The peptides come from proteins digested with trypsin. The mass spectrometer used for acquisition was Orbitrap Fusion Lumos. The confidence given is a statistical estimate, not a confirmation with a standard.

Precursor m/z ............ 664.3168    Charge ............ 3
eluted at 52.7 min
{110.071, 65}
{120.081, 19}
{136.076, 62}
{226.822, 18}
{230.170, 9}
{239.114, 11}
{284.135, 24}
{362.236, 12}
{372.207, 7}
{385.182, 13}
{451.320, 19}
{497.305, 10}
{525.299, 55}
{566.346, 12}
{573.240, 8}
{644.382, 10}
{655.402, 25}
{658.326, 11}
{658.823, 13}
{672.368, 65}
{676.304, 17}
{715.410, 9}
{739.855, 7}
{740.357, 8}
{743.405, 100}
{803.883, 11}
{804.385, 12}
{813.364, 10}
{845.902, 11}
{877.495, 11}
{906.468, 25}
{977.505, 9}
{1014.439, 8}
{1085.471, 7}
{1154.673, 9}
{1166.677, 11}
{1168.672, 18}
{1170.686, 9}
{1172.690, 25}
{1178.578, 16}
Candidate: (tmtpro)-GYFAYASNHYQTHQ [very strong, 99%]
Modified residues: a TMTpro tag on the N-terminus; Elemental formula: C85[13C]7H124N22[15N]2O26; Calculated monoisotopic mass: 1989.9294 Da; Mass error: -0.4 ppm; Matched intensity: 76%; Bond coverage: 11 of 13; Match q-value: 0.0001; Precursor neutral mass: 1989.929 Da
Peak annotations:
{110.071, 65} immonium H
{120.081, 19} immonium F
{136.076, 62} immonium Y
{226.822, 18} none
{230.170, 9} none
{239.114, 11} int(TH)
{284.135, 24} y2
{362.236, 12} b1
{372.207, 7} none
{385.182, 13} y3
{451.320, 19} none
{497.305, 10} a2
{525.299, 55} b2
{566.346, 12} none
{573.240, 8} none
{644.382, 10} none
{655.402, 25} none
{658.326, 11} b9(2+)
{658.823, 13} b9(2+)+i
{672.368, 65} b3
{676.304, 17} y5
{715.410, 9} a4
{739.855, 7} b10(2+)
{740.357, 8} b10(2+)+i
{743.405, 100} b4
{803.883, 11} b11(2+)
{804.385, 12} b11(2+)+i
{813.364, 10} y6
{845.902, 11} b12-17(2+)
{877.495, 11} none
{906.468, 25} b5
{977.505, 9} b6
{1014.439, 8} y8
{1085.471, 7} y9
{1154.673, 9} none
{1166.677, 11} none
{1168.672, 18} none
{1170.686, 9} none
{1172.690, 25} none
{1178.578, 16} b8